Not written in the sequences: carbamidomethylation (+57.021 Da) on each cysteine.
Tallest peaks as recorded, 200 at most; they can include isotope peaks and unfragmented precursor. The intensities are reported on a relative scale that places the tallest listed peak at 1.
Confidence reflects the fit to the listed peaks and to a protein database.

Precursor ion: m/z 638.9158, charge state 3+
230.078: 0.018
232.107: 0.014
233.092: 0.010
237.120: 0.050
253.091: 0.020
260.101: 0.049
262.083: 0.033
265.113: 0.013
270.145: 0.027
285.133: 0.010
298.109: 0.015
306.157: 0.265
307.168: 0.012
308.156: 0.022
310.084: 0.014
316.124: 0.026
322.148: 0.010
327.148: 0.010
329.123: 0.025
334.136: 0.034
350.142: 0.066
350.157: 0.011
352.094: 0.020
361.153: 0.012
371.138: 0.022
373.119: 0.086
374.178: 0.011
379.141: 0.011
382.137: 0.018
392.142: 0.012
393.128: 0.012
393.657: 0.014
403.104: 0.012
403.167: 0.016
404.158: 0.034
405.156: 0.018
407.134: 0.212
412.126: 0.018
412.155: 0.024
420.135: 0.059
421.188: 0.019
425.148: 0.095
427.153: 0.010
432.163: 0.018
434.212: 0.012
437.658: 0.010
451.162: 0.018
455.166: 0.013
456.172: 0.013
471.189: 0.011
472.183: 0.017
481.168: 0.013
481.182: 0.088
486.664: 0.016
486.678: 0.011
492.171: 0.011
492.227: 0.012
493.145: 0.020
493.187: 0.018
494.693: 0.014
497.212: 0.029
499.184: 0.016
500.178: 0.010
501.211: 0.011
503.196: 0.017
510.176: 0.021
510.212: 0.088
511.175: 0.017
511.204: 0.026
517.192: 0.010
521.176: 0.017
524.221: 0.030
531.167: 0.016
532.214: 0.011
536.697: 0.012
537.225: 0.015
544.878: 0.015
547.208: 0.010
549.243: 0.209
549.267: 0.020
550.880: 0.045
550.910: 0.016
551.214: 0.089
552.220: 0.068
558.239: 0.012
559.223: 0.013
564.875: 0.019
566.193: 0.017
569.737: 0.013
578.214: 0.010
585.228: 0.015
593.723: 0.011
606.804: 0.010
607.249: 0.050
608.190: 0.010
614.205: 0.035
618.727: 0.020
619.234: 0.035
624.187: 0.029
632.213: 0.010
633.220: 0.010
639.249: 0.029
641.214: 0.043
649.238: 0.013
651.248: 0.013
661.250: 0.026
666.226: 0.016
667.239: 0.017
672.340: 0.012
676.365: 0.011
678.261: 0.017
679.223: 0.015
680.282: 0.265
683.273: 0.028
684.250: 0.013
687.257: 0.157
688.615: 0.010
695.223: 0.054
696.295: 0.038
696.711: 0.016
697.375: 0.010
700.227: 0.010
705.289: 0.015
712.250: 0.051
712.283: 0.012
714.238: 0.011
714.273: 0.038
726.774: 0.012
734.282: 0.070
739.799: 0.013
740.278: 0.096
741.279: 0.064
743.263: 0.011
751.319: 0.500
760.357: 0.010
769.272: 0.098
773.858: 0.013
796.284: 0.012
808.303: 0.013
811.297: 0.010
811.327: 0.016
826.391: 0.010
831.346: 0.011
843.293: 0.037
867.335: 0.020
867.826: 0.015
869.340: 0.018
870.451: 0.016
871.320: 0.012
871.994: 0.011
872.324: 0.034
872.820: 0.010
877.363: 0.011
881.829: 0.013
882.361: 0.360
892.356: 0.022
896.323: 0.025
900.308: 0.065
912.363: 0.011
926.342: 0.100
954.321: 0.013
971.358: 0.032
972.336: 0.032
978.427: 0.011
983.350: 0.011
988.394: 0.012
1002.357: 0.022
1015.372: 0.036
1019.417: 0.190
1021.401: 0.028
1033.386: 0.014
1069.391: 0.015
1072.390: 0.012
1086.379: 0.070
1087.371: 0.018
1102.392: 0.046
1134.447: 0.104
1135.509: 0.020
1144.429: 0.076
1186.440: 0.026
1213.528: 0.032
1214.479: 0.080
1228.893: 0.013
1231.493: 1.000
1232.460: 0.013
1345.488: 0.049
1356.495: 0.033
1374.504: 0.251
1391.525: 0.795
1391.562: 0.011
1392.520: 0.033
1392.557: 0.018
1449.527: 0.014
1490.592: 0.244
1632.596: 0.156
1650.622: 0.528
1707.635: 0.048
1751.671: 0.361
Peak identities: y2 (306.157), y3 (421.188), y5 (549.243), y6 (680.282), y7 (751.319), y8 (882.361), y9 (1019.417), y9 2+ (510.212), y10 (1134.447), y11 (1231.493), y12 (1391.525), y13 (1490.592), y14 (1650.622), y14 3+ (550.880), y15 (1751.671), b3 (425.148), b5 (684.250), b7 (896.323), b8 (1033.386), b8 2+ (517.192), y3-NH3 (404.158), y5-NH3 (532.214), y9-H2O 2+ (501.211), y11-NH3 (1214.479), y11-H2O 2+ (607.249), y12-NH3 (1374.504), y12-H2O 2+ (687.257), y15-H2O 2+ (867.335), y15-NH3 2+ (867.826), b3-H2O (407.134), b8-H2O (1015.372), b14-H2O 2+ (796.284), a2 (237.120), DH internal (253.091), TC internal (262.083), PDH internal (350.142), TCV internal (361.153), CVC internal (420.135), DHMA internal (455.166), VCPD internal (472.183), PDHM internal (481.182), CPDH internal (510.176), PDHMA internal (552.220), y14 3+ isotope (551.214), y12 isotope (1392.520)
Leading candidate: YTCVCPDHMAMGADMR (high)
Modifications: only the fixed ones | Share of listed intensity explained: 65% | Cleavages seen: 13 of 15 | Source protein: Low-density lipoprotein receptor-like (ldlrb, A0A8D0DDB6) | Measured neutral mass: 1913.726 Da | Residues whose order the peaks leave open: G12-A13, M15-R16

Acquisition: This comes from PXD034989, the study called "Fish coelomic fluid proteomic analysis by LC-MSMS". enzyme=trypsin. Measured on timsTOF Pro.